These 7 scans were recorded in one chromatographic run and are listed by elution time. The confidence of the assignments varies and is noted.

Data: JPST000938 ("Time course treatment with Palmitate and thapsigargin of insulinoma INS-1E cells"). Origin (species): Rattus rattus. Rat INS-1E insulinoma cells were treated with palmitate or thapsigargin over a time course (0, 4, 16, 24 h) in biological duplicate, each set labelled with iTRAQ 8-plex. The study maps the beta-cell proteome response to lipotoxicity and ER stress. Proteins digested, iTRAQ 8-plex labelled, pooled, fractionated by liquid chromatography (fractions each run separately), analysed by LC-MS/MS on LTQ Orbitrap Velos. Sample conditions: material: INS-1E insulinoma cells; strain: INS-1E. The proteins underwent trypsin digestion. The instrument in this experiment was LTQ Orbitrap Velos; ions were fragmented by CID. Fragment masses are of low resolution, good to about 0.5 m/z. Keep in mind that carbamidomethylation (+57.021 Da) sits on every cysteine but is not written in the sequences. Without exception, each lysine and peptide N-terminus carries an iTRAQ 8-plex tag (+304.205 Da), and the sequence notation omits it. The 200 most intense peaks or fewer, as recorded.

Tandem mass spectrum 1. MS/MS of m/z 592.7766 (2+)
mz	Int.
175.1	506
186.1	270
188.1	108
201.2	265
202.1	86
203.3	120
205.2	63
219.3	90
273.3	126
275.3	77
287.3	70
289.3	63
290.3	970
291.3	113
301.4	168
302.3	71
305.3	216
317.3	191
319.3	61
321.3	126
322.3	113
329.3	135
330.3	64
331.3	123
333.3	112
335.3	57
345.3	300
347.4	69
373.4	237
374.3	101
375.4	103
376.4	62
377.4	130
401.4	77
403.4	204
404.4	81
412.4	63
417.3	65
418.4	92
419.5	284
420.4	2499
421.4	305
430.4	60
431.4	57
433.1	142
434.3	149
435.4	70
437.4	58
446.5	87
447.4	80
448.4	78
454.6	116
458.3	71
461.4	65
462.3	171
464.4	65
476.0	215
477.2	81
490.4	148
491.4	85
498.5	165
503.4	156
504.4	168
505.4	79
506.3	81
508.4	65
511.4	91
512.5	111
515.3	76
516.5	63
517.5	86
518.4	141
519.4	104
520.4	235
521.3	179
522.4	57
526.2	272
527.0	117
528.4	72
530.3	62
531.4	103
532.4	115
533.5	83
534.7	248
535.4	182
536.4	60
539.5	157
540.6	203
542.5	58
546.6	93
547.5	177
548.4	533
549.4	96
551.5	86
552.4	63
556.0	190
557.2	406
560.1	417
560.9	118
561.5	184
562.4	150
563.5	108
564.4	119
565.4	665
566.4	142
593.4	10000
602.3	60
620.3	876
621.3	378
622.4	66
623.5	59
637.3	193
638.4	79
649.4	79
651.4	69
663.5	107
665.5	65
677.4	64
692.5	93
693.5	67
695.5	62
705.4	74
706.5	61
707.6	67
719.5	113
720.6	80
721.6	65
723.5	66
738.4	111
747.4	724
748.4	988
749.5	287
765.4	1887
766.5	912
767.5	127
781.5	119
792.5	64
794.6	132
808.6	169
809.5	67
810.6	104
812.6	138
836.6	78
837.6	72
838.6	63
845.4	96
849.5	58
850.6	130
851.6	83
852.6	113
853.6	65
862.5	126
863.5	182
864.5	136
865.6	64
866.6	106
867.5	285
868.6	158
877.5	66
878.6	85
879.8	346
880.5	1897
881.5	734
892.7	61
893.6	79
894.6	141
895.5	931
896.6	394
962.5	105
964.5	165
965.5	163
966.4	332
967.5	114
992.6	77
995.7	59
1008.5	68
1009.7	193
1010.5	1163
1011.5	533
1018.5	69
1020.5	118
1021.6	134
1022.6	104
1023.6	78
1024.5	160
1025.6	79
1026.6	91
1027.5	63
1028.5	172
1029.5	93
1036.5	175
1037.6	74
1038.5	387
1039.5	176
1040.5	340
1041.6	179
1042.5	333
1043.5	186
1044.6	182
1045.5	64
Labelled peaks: no ion series assigned
Matches: unidentified

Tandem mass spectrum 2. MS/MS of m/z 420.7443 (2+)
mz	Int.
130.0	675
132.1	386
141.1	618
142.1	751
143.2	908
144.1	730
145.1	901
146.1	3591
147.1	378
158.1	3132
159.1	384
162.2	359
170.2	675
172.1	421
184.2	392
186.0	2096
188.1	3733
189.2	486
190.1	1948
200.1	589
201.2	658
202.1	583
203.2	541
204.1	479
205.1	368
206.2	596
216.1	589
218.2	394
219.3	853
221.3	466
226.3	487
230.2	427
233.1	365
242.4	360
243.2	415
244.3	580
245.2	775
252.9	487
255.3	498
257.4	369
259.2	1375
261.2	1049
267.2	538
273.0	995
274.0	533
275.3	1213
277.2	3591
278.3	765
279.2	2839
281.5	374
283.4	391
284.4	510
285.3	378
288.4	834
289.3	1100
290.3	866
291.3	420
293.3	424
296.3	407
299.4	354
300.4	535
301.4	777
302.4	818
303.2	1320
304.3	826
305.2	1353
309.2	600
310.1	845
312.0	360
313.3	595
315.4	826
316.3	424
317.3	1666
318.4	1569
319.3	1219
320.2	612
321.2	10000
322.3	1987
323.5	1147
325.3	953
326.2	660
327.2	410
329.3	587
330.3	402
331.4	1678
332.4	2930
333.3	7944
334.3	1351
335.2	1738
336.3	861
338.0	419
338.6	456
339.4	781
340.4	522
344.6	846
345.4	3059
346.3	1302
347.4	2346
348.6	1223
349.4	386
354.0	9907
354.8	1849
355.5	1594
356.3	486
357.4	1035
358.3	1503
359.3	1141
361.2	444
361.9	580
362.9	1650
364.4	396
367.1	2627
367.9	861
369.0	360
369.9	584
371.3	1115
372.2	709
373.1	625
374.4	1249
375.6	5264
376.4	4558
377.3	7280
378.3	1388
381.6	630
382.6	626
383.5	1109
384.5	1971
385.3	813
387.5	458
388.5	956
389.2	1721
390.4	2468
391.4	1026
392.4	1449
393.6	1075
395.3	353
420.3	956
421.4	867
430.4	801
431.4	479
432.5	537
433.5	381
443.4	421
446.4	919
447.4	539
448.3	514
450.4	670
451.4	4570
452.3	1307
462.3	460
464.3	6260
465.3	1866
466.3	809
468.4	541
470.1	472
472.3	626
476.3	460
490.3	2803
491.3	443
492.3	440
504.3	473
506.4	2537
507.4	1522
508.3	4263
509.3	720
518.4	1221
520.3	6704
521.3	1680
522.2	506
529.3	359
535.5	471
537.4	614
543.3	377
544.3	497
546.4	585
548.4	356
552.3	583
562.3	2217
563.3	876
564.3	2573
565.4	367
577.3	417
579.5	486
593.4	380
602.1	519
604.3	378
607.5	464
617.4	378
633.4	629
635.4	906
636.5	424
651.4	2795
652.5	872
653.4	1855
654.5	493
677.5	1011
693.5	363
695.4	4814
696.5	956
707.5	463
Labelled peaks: no ion series assigned
Matches: unidentified

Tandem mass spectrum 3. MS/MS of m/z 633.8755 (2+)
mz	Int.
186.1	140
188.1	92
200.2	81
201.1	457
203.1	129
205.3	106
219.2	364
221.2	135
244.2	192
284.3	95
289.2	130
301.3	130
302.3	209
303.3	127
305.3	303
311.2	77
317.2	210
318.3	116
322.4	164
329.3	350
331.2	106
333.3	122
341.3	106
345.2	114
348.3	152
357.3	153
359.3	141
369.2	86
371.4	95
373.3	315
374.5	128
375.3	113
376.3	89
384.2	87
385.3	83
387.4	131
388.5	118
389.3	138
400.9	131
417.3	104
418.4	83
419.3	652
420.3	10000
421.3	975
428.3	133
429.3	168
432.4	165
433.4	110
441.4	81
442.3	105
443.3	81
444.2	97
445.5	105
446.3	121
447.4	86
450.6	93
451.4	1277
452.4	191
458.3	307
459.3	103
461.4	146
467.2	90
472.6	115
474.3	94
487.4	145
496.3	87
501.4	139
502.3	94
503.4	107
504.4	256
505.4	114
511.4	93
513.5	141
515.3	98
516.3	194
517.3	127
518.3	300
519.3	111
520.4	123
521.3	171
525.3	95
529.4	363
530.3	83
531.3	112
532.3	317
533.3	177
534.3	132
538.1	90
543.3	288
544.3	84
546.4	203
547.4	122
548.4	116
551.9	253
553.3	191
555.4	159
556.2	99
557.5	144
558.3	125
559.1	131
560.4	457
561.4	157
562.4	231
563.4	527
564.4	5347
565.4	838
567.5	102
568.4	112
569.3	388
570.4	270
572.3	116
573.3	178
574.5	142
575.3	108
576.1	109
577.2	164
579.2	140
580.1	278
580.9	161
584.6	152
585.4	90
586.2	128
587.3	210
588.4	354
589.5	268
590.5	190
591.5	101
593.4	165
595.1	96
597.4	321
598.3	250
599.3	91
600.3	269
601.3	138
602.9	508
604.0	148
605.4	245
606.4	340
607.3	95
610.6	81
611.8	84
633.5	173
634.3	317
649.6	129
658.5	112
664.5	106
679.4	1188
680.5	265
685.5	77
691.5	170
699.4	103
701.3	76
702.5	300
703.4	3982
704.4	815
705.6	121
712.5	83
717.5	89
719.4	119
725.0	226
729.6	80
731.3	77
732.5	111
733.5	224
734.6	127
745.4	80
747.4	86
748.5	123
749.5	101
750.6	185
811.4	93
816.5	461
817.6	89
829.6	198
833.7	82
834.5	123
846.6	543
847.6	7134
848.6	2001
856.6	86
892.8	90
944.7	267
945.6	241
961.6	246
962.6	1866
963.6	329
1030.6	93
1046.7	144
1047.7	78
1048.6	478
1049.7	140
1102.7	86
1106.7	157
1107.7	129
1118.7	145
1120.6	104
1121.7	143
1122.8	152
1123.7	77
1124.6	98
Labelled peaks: no ion series assigned
Matches: unassigned

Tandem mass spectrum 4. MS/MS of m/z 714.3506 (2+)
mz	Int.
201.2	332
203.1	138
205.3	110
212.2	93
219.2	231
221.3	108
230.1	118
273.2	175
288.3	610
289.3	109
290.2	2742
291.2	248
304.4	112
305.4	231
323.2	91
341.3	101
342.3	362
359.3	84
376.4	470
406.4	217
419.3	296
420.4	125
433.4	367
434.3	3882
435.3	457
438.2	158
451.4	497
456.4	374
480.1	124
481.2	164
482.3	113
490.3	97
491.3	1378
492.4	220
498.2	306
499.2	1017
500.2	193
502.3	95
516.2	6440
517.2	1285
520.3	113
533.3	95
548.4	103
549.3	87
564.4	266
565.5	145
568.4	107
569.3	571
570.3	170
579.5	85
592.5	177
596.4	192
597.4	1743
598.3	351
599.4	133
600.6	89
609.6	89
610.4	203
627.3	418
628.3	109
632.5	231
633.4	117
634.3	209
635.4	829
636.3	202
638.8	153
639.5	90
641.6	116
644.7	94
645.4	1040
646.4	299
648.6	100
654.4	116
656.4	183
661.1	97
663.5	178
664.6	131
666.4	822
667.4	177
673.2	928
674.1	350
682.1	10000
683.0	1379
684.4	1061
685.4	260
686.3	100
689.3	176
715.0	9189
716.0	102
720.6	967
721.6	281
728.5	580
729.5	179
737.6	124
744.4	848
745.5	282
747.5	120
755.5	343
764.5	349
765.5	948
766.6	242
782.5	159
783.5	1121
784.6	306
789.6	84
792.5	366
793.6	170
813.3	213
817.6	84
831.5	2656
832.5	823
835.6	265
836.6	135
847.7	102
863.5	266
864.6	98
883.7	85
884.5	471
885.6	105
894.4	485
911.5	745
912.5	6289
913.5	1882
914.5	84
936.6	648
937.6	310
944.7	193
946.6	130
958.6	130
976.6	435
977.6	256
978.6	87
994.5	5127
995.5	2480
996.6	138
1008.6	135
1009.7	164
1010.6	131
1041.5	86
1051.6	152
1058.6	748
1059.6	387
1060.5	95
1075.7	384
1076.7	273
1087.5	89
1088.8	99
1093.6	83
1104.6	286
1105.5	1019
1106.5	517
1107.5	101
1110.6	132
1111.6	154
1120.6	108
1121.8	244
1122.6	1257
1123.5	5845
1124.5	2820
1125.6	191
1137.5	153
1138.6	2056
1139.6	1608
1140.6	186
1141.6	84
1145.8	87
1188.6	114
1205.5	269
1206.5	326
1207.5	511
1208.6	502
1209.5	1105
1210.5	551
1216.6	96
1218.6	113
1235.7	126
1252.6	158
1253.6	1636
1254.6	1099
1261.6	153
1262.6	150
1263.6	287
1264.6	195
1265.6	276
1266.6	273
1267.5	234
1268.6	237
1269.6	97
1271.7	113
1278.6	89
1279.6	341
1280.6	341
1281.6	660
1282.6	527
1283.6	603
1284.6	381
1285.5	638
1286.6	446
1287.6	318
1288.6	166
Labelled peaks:
290.2  y2
406.4  a1
419.3  y3
434.3  b1
435.3  b1 13C
498.2  y4-H2O
499.2  y4-NH3
500.2  y4-NH3 13C
516.2  y4
517.2  y4 13C
569.3  a2
597.4  b2
598.3  b2 13C
627.3  y5-H2O
645.4  y5
646.4  y5 13C
666.4  b3-H2O
667.4  b3-H2O 13C
684.4  b3
685.4  b3 13C
744.4  y6
745.5  y6 13C
765.5  b4-H2O
766.6  b4-H2O 13C
783.5  b4
784.6  b4 13C
813.3  y7-H2O
831.5  y7
832.5  y7 13C
884.5  a5
912.5  b5
913.5  b5 13C
976.6  y8-H2O
994.5  y8
995.5  y8 13C
1138.6  b7
1139.6  b7 13C
1253.6  b8
1254.6  b8 13C
Matches:
  EYSVEPEDR, 99%
Share of listed intensity explained: 44%

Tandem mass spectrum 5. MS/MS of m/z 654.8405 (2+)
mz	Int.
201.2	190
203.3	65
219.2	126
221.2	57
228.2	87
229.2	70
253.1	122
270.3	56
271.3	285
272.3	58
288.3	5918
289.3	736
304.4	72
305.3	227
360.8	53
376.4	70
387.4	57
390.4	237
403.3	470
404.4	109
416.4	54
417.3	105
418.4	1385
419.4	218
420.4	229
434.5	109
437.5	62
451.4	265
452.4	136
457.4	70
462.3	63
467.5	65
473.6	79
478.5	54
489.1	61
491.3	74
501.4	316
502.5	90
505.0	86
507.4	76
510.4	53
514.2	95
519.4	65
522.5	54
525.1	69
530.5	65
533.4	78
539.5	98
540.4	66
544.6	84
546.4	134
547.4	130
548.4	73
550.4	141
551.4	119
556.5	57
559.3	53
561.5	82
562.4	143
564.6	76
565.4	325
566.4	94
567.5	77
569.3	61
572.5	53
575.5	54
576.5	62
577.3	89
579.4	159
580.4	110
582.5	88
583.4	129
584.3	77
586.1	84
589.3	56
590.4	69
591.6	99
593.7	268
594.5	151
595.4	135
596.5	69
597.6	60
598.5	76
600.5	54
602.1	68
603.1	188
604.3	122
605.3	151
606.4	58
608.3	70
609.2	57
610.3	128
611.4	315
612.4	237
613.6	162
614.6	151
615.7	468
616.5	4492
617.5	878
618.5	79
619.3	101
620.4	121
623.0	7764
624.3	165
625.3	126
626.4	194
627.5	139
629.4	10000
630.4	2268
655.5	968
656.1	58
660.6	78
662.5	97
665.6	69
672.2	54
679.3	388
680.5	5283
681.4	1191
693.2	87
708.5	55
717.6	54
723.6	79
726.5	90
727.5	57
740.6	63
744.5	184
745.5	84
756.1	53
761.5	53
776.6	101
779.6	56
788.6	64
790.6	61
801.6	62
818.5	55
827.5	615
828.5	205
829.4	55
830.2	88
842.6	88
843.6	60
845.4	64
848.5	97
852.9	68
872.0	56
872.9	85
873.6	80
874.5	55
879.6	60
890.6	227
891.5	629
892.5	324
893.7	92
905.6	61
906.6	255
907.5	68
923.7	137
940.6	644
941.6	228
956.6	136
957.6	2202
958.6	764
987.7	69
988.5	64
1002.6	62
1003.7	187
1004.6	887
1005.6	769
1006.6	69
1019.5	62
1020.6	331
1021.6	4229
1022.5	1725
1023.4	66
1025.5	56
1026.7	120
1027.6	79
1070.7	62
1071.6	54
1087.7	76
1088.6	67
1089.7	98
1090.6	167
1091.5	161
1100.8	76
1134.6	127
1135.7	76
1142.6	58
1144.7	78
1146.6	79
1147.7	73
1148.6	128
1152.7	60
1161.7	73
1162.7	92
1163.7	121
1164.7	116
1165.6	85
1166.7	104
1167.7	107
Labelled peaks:
271.3  y2-NH3
288.3  y2
390.4  a1
403.3  y3
404.4  y3 13C
418.4  b1
419.4  b1 13C
565.4  b2
566.4  b2 13C
611.4  y5-H2O
629.4  y5
630.4  y5 13C
680.5  b3
681.4  b3 13C
891.5  y7
892.5  y7 13C
906.6  b5
907.5  b5 13C
1004.6  b6-NH3
1021.6  b6
1022.5  b6 13C
Matches:
  IM[Oxidation]DPEDLR, 80%

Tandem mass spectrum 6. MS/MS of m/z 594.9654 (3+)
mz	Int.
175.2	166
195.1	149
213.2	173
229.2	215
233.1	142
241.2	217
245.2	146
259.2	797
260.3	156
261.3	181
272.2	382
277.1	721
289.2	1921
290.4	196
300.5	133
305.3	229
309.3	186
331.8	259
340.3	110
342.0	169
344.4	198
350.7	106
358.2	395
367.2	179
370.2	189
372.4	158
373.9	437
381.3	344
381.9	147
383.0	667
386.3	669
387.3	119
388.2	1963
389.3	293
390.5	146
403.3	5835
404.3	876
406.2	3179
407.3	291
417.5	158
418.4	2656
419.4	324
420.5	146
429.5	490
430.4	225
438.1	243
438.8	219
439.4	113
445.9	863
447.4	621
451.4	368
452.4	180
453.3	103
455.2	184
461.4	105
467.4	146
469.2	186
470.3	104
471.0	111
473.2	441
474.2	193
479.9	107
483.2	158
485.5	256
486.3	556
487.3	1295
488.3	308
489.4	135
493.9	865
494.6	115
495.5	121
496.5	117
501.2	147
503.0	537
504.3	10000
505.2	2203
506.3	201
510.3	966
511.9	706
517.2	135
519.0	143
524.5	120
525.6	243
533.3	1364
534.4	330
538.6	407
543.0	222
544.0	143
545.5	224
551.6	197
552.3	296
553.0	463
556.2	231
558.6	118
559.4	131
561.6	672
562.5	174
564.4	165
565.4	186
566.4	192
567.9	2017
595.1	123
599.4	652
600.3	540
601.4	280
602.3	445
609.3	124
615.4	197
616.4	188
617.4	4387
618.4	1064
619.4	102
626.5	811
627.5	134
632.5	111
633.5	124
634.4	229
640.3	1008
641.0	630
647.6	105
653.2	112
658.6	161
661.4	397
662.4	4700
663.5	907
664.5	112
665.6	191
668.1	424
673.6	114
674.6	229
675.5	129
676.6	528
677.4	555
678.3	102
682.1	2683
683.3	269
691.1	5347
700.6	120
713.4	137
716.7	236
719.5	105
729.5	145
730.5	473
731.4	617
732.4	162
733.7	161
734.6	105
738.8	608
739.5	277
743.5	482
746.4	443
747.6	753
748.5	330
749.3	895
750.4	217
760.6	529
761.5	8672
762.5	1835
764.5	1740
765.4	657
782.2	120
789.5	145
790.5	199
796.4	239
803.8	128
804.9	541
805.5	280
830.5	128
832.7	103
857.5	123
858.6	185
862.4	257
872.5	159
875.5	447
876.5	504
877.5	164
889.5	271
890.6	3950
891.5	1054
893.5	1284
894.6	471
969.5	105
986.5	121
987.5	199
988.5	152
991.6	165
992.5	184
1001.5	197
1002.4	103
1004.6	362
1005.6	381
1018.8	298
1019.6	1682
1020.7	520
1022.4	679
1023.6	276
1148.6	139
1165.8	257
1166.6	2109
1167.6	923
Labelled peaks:
272.2  y2-NH3
289.2  y2
386.3  y3-NH3
387.3  y3-NH3 13C
403.3  y3
404.3  y3 13C
418.4  b1
419.4  b1 13C
445.9  b5²⁺
447.4  y7²⁺
486.3  y4-H2O
487.3  y4-NH3
488.3  y4-NH3 13C
504.3  y4
505.2  y4 13C
510.3  b6²⁺
511.9  y8²⁺
533.3  b2
534.4  b2 13C
599.4  y5-H2O
617.4  y5
618.4  y5 13C
640.3  b8²⁺
662.4  b3
663.5  b3 13C
682.1  b9-H2O²⁺
691.1  b9²⁺
743.5  b4-H2O
761.5  b4
762.5  b4 13C
764.5  y6
765.4  y6 13C
890.6  b5
891.5  b5 13C
893.5  y7
894.6  y7 13C
1019.6  b6
1020.7  b6 13C
1166.6  b7
1167.6  b7 13C
Matches:
  IDEVEEM[Oxidation]LTNNR, 99%
Share of listed intensity explained: 62%
Source protein: NADH dehydrogenase [ubiquinone] iron-sulfur protein 2, mitochondrial (Ndufs2, Q641Y2)

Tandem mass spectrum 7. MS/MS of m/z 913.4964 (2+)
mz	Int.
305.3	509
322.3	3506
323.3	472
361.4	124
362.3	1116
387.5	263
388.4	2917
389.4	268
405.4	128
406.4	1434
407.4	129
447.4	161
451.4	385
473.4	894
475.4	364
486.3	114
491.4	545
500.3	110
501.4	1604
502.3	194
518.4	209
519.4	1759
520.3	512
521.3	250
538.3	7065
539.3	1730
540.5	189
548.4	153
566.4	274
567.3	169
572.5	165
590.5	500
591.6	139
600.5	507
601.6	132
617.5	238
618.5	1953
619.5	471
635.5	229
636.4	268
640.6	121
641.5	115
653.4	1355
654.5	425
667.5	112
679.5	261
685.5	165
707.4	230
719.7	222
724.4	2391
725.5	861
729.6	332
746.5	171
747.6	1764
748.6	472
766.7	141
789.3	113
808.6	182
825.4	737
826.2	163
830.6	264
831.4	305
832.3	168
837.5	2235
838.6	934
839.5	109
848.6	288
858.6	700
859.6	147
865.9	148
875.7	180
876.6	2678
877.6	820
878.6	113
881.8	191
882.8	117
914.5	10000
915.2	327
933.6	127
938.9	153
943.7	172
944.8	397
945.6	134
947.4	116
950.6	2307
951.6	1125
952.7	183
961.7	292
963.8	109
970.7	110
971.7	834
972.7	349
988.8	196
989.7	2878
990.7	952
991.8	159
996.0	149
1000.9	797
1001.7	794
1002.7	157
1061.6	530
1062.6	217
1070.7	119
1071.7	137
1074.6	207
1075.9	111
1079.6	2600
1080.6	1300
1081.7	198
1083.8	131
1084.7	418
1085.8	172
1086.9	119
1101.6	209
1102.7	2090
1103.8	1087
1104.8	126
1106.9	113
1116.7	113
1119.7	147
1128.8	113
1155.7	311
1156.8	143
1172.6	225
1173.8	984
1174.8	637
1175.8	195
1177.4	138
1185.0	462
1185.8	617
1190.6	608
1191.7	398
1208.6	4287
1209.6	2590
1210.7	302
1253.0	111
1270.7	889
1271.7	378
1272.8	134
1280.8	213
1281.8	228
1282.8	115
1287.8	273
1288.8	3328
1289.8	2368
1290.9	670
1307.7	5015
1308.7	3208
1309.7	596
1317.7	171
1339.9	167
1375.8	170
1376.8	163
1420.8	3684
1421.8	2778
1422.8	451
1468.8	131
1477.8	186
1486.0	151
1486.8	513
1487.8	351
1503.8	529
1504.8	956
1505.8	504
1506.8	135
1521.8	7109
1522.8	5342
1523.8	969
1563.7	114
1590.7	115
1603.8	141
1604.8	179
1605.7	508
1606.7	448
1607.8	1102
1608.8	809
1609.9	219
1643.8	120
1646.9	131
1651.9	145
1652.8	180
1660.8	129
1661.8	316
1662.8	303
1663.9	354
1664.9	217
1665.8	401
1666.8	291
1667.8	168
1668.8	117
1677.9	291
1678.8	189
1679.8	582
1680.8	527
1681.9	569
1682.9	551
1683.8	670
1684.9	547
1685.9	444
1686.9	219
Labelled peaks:
305.3  y2-NH3
322.3  y2
406.4  b1
407.4  b1 13C
451.4  y3
491.4  a2
501.4  b2-H2O
502.3  b2-H2O 13C
519.4  b2
538.3  y4
539.3  y4 13C
590.5  a3
600.5  b3-H2O
601.6  b3-H2O 13C
618.5  b3
619.5  b3 13C
636.4  y5-NH3
653.4  y5
707.4  y6-NH3
724.4  y6
725.5  y6 13C
729.6  b4-H2O
747.6  b4
748.6  b4 13C
837.5  y7
838.6  y7 13C
848.6  a5
858.6  b5-H2O
859.6  b5-H2O 13C
876.6  b5
877.6  b5 13C
950.6  y8
951.6  y8 13C
961.7  a6
971.7  b6-H2O
972.7  b6-H2O 13C
989.7  b6
990.7  b6 13C
1061.6  y9-H2O
1079.6  y9
1080.6  y9 13C
1084.7  b7-H2O
1085.8  b7-H2O 13C
1102.7  b7
1103.8  b7 13C
1155.7  b8-H2O
1156.8  b8-H2O 13C
1173.8  b8
1174.8  b8 13C
1190.6  y10-H2O
1208.6  y10
1209.6  y10 13C
1270.7  b9-H2O
1271.7  b9-H2O 13C
1288.8  b9
1289.8  b9 13C
1307.7  y11
1308.7  y11 13C
1375.8  b10
1376.8  b10 13C
1420.8  y12
1421.8  y12 13C
1486.8  b11-H2O
1487.8  b11-H2O 13C
1504.8  b11
1505.8  b11 13C
1651.9  b12
1652.8  b12 13C
Matches:
  TIVEELLADSEFR, 99%
Share of listed intensity explained: 59%
Source protein: Deoxynucleotidyltransferase, terminal, interacting protein 2 (Dnttip2, D3ZHM7)